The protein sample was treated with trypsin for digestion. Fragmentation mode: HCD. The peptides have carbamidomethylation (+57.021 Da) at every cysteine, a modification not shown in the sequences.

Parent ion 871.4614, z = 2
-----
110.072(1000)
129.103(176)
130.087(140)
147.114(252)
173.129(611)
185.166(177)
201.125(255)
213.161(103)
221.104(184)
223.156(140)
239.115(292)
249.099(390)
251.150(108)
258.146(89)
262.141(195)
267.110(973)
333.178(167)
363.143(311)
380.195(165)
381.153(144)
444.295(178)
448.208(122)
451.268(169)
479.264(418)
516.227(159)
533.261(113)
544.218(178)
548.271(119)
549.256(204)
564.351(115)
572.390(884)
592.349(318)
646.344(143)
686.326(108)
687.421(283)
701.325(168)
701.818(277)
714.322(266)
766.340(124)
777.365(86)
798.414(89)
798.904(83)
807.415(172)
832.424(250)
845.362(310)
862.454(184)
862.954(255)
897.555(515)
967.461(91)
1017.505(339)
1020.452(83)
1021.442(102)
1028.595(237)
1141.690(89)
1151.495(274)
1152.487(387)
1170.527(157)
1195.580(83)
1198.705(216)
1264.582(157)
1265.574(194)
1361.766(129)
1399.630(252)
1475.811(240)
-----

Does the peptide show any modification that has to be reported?
Yes, this peptide carries deamidation on N10.

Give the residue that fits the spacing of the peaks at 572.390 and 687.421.
The residue mass of asparagine (N) with deamidation is 115.027, which matches the gap of 115.031.

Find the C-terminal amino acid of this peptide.
The residue is lysine (K).

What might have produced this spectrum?
* HENYGLMPLN(deam)GVLRK	99%

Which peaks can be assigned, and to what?
H immonium 110.072
y1-H2O 129.103
y1-NH3 130.087
y1 147.114
VL-CO internal 185.166
VL internal 213.161
a2 239.115
b2-H2O 249.099
b2 267.110
b3-H2O 363.143
b3 381.153
b4 544.218
y5 572.390
a6 686.326
y6 687.421
b6 714.322
b14++ 798.414
b7 845.362
prec-H2O++ 862.454
prec-NH3++ 862.954
y8 897.555
y9 1028.595
y10 1141.690
b10 1170.527
y11 1198.705
y12 1361.766
y13 1475.811

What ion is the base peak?
Identity of m/z 110.072: H immonium - the immonium ion of histidine.

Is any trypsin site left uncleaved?
The chain stayed uncut after R14, which makes 1.